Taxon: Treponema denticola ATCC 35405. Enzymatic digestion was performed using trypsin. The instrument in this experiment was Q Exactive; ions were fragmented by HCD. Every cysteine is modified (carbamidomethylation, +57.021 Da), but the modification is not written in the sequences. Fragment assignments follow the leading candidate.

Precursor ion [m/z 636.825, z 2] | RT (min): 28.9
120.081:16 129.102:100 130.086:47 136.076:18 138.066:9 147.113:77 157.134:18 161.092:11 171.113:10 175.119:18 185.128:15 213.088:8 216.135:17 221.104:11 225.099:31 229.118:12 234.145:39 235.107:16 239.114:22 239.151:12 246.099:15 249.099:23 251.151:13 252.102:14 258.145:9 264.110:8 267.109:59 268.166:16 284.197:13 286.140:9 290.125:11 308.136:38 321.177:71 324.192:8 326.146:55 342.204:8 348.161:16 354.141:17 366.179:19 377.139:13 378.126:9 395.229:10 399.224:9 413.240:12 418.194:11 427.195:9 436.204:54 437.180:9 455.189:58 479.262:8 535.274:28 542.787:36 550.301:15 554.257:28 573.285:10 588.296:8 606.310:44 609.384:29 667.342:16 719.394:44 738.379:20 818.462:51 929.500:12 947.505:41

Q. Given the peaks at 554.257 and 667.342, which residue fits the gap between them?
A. A residue mass of 113.084, that of leucine or isoleucine (L/I), matches the observed gap of 113.085.

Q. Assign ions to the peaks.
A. y1 +K (147.113), y2 +S (234.145), y3 +S (321.177), y4 +D (436.204), y5 +V (535.274), y6 +A (606.310), y7 +L (719.394), y8 +V (818.462), y9 +E (947.505), y10(2+) +H (542.787), b3 +TSH (326.146), b4 +E (455.189), b5 +V (554.257), b6 +L (667.342), b7 +A (738.379), y1-18 (129.102), y1-17 (130.086), y2-18 (216.135), y4-18 (418.194), y6-18 (588.296), y9-18 (929.500), b3-18 (308.136), b4-18 (437.180), a2 (161.092), a4 (427.195), internal LA-28 (157.134), internal AV (171.113), internal LA (185.128), internal SH (225.099), internal EV (229.118), internal HE-28 (239.114), internal HE-18 (249.099), internal HE (267.109), internal VLA (284.197), internal AVD (286.140), internal EVL-18 (324.192), internal EVL (342.204), internal SHE (354.141), internal HEV (366.179), internal LAVD (399.224), internal EVLA (413.240), internal HEVL (479.262)

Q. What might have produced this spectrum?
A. TSHEVLAVDSSK 99%

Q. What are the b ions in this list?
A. b3, b4, b5, b6 and b7.

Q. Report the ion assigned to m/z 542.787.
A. The peak at m/z 542.787 is assigned to y10(2+), which represents the last 10 residues (HEVLAVDSSK), charge 2+.

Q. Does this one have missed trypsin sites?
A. None present.